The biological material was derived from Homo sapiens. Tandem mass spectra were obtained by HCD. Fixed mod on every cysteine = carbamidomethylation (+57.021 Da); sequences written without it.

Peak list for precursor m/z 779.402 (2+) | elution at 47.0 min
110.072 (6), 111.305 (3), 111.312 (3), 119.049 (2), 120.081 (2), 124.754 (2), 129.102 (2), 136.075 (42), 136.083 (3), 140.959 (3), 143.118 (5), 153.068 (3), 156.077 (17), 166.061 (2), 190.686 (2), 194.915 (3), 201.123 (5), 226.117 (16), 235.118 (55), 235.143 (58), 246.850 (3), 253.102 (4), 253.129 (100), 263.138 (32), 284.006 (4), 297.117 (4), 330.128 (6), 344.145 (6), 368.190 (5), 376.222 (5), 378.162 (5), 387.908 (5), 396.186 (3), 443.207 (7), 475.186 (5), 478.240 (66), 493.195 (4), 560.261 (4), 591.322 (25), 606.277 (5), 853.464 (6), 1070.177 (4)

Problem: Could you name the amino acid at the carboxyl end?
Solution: Histidine [H].

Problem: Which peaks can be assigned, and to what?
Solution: y1 (156.077), y2 (253.129), y4 (478.240), y5 (591.322), y7 (853.464), b2 (263.138), y2-H2O (235.118), a2 (235.143), int. PQ (226.117), int. VDD (330.128), int. DDI (344.145), int. IYV (376.222), int. YVD (378.162), int. YVDD (493.195), H immonium (110.072), Y immonium (136.075)

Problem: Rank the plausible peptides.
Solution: VYVDDIYVIPQPH (95%)